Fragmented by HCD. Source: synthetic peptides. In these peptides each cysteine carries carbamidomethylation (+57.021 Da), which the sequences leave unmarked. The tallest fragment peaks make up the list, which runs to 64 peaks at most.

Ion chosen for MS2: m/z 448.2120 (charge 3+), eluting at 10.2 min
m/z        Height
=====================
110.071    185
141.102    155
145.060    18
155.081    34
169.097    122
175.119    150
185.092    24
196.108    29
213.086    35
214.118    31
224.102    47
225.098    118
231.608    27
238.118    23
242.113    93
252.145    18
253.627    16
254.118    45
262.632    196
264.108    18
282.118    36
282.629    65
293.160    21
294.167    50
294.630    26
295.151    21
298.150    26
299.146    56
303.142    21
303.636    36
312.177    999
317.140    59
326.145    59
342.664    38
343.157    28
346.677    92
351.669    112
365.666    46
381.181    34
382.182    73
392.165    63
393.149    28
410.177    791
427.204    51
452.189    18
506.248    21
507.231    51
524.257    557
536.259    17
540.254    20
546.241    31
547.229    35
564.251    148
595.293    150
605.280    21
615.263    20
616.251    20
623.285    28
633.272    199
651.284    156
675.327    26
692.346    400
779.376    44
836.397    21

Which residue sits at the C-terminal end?
Arginine, written R.

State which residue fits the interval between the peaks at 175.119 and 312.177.
Measured gap 137.058 versus residue mass 137.059: a match to histidine (H).

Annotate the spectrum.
{"y(1) +R": 175.119, "y(2) +H": 312.177, "y(3) +D": 427.204, "y(4) +P": 524.257, "y(4)²⁺": 262.632, "y(5) +A": 595.293, "y(5)²⁺": 298.150, "y(6) +P": 692.346, "y(6)²⁺": 346.677, "y(7) +S": 779.376, "y(8) +G": 836.397, "b(2) +HS": 225.098, "b(3) +G": 282.118, "b(4) +Q": 410.177, "b(5) +P": 507.231, "b(5)²⁺": 254.118, "b(6) +G": 564.251, "b(6)²⁺": 282.629, "b(7) +S": 651.284, "b(7)²⁺": 326.145, "y(2)-H2O": 294.167, "y(2)-NH3": 295.151, "y(4)-H2O": 506.248, "y(4)-H2O²⁺": 253.627, "b(3)-H2O": 264.108, "b(4)-H2O": 392.165, "b(4)-NH3": 393.149, "b(6)-H2O": 546.241, "b(6)-NH3": 547.229, "b(7)-H2O": 633.272, "b(7)-H2O²⁺": 317.140, "b(8)-H2O²⁺": 365.666, "a(4)": 382.182, "a(6)": 536.259, "a(7)": 623.285, "PA-CO internal": 141.102, "SG internal": 145.060, "PG internal": 155.081, "PA internal": 169.097, "SP internal": 185.092, "PD internal": 213.086, "PGS-H2O internal": 224.102, "PGS internal": 242.113, "immonium H": 110.071}

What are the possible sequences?
1. HSGQPGSPAPDHR (0.99)